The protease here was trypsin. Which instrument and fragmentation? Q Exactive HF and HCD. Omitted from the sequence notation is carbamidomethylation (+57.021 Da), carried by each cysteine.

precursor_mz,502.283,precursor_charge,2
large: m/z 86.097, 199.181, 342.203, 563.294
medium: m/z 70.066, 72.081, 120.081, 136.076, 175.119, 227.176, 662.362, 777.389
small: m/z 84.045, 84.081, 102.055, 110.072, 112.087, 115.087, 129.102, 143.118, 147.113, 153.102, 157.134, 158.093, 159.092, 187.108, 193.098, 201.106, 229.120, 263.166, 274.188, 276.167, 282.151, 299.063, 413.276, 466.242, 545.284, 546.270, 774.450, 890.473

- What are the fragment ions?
  175.119 y1 | 466.242 y4 | 563.294 y5 | 282.151 y5^2 | 662.362 y6 | 777.389 y7 | 890.473 y8 | 227.176 b2 | 342.203 b3 | 158.093 y1-NH3 | 545.284 y5-H2O | 546.270 y5-NH3 | 199.181 a2 | 229.120 internal-LD | 70.066 imm(P) | 72.081 imm(V) | 86.097 imm(L/I) | 112.087 imm(R-NH3) | 120.081 imm(F)

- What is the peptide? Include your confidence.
  LLDVPSFGR
Est. probability: 0.99

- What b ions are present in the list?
  b2 and b3.

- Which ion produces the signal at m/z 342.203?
  Peak at m/z 342.203, assigned b3: the first 3 residues (LLD), charge 1+.